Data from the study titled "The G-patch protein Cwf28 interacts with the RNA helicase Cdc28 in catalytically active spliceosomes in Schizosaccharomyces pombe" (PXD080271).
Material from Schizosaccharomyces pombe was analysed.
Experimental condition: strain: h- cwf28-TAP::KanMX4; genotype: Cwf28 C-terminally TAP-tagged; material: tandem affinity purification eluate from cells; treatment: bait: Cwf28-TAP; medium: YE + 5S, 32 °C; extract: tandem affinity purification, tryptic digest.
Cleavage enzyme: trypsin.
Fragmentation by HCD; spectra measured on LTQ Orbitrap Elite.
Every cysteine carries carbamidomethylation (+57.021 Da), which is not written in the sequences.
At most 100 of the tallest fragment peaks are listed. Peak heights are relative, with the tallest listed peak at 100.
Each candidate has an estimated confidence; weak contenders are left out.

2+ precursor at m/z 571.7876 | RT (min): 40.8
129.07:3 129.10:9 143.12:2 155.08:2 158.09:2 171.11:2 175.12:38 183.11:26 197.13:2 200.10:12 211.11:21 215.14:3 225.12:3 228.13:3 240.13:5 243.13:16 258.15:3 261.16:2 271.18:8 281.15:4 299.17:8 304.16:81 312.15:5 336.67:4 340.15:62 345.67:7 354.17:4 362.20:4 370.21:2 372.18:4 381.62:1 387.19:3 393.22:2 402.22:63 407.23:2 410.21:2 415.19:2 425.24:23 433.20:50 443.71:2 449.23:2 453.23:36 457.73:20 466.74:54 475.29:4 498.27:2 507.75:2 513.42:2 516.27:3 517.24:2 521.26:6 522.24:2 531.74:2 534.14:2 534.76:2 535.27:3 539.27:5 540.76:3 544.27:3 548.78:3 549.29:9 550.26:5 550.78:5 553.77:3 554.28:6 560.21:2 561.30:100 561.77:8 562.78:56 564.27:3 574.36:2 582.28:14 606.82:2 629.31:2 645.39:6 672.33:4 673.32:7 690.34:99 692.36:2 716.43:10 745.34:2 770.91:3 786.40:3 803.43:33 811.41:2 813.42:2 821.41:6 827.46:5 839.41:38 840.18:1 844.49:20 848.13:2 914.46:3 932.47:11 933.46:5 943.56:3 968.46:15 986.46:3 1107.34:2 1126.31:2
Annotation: y1+ +R at 175.12, y2+ +E at 304.16, y3+ +E at 433.20, y4+ +K at 561.30, y4++ at 281.15, y5+ +E at 690.34, y5++ at 345.67, y6+ +L at 803.43, y6++ at 402.22, y7+ +E at 932.47, y7++ at 466.74, y8++ +V at 516.27, b2+ +[Gln->pyro-Glu]-QV at 211.11, b3+ +E at 340.15, b4+ +L at 453.23, b5+ +E at 582.28, b7+ +KE at 839.41, b8+ +E at 968.46, y1-NH3+ at 158.09, y3-H2O+ at 415.19, y4-NH3+ at 544.27, y5-H2O+ at 672.33, y5-NH3+ at 673.32, y5-H2O++ at 336.67, y6-NH3+ at 786.40, y6-H2O++ at 393.22, y7-H2O+ at 914.46, y7-H2O++ at 457.73, b6-H2O+ at 692.36, b7-H2O+ at 821.41, a2+ at 183.11, a3+ at 312.15, a4+ at 425.24, precursor-H2O++ at 562.78, internal-EL-CO at 215.14, internal-EL-H2O at 225.12, internal-EK-H2O at 240.13, internal-EL at 243.13, internal-EK at 258.15, internal-ELE-H2O at 354.17, internal-ELE at 372.18, internal-EKE at 387.19
Best candidate: [Gln->pyro-Glu]-QVELEKEER
Probability: 99%
Monoisotopic mass: 1141.5615 Da | Mass error: -0.8 ppm | Cleavages seen: 8 of 8 | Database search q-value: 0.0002 | Species: Schizosaccharomyces pombe | Precursor neutral mass: 1141.561 Da | Stretches of unproven order: none